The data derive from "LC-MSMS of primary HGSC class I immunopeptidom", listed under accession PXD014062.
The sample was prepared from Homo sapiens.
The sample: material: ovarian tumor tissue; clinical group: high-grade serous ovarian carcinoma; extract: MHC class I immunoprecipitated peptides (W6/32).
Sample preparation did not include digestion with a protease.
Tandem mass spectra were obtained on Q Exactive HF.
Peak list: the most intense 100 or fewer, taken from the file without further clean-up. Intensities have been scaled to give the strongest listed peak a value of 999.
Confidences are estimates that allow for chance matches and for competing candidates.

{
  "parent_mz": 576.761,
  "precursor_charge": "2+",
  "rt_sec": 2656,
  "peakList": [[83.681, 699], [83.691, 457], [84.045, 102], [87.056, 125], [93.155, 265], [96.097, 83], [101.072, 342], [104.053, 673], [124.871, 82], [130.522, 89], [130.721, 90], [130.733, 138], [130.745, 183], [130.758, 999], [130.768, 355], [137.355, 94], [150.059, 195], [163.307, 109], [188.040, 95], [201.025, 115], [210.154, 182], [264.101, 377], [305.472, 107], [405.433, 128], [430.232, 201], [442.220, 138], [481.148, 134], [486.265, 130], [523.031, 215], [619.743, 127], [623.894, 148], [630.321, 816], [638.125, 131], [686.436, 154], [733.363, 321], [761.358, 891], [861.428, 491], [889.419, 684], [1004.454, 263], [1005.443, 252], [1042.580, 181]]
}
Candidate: SRLESGMQNM (firm)
Molecular formula: C44H77N15O17S2; Monoisotopic mass: 1151.5063 Da; Intensity explained: 45%; Bond coverage: 5 of 9; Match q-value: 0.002; Protein match: Keratin, type II cytoskeletal 8 (KRT8, P05787); Location: 400-409
Annotation: b7 = 761.358; b6 = 630.321; b8 = 889.419; imm M = 104.053; a8 = 861.428; y2 = 264.101; imm Q = 101.072; a7 = 733.363; y1 = 150.059; b4 = 486.265; imm N = 87.056; imm E-H2O = 84.045